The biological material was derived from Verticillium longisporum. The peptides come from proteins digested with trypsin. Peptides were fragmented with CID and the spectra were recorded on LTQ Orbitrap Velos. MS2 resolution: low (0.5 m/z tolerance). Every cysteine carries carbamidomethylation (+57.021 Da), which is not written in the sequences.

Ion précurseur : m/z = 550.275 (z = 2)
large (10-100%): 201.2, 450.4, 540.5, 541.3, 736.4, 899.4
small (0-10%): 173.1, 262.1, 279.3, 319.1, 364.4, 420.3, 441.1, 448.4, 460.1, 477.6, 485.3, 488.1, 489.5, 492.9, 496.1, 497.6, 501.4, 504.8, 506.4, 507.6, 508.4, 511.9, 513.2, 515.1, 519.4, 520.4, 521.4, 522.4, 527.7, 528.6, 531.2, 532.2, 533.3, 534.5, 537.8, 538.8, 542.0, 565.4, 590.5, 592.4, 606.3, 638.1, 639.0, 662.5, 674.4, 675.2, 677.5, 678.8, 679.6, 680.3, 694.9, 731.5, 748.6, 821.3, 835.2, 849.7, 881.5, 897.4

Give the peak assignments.
- y3 +SWK, 420.3
- y4 +T, 521.4
- y5 +A, 592.4
- y7 +GS, 736.4
- y8 +Y, 899.4
- y8^2+, 450.4
- b2 +TV, 201.2
- y8-H2O, 881.5
- a2, 173.1
- y4 M+1, 522.4

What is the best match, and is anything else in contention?
TVYGSATSWK
Confidence: very high, 99%